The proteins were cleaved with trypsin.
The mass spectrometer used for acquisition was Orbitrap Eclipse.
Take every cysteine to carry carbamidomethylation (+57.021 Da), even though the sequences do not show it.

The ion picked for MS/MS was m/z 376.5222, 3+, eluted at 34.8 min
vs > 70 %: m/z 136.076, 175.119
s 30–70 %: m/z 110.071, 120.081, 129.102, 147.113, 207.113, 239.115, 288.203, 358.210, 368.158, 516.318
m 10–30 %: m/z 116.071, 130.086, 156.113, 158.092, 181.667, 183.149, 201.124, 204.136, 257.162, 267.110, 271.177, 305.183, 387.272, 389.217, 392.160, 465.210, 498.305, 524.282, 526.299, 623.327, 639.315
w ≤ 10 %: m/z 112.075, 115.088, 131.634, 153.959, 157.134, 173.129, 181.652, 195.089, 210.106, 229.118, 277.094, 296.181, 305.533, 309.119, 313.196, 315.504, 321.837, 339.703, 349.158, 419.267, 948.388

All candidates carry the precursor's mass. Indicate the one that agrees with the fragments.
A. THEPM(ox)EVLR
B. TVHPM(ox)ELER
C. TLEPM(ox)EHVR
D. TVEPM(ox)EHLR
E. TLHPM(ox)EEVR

THEPM(ox)EVLR, labeled A. The counts of b and y ions that match are 7 for A, 2 for B, 1 for C, 3 for D and 1 for E.

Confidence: 0.99
Labelled peaks: 175.119 [y1], 110.071 [imm(H)], 288.203 [y2], 368.158 [b3], 516.318 [y4], 239.115 [b2], 498.305 [y4-18], 387.272 [y3], 465.210 [b4], 158.092 [y1-17], 271.177 [y2-17]